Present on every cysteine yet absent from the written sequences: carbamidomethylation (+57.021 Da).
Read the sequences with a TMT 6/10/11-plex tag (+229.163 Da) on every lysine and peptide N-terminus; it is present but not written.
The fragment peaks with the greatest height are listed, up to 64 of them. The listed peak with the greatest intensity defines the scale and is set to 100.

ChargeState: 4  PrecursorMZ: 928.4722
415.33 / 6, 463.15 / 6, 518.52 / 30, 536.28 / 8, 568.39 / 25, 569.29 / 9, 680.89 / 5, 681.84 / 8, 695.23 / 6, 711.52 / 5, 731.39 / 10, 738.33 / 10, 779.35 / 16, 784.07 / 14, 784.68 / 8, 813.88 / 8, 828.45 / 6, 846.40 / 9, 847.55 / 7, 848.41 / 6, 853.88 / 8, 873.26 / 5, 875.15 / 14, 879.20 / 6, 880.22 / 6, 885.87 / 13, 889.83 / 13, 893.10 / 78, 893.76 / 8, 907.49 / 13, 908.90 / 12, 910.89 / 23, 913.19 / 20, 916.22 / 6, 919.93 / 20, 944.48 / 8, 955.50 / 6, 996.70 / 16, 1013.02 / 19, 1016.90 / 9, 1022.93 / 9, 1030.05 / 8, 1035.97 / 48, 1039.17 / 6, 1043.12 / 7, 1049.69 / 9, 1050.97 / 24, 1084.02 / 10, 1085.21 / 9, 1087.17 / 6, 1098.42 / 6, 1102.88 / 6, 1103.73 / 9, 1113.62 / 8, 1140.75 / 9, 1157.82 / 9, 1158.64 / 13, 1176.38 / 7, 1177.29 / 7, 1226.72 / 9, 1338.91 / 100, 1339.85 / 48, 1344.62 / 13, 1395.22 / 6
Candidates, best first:
1. AVPAPNQQPEVFCNQIFINNEWHDAVSK - probable
Chemical formula: C161[13C]8H254N42[15N]2O48S
Error: -3.2 ppm
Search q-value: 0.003
Taxon: Rattus norvegicus
Precursor neutral mass: 3709.860 Da
Stretches of unproven order: A1-A4, P5-N6, P9-V11, N14-Q15, I16-E21, W22-V26, S27-K28
Peak identities:
463.15 y2 +SK
536.28 y7^2
1022.93 y15^2
1102.88 y16^2 +C
1176.38 y17^2 +F
784.68 y17^3
1338.91 y20^2 +PEV
893.10 y20^3
568.39 b4
779.35 b6 +PN
907.49 b7 +Q
518.52 b8^2 +Q
955.50 b15^2
731.39 y5-NH3
569.29 b4 13C

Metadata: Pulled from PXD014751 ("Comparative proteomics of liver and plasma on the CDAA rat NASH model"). Taxon: Rattus norvegicus. The sample: strain: Han Wistar (RjHan:WI); time: 12 weeks on diet; diet: CDAA and CSAA animals mixed in one TMT plex. For digestion, trypsin was used. Instrument: Orbitrap Fusion Lumos; fragmentation: CID. Fragment tolerance: 0.5 m/z.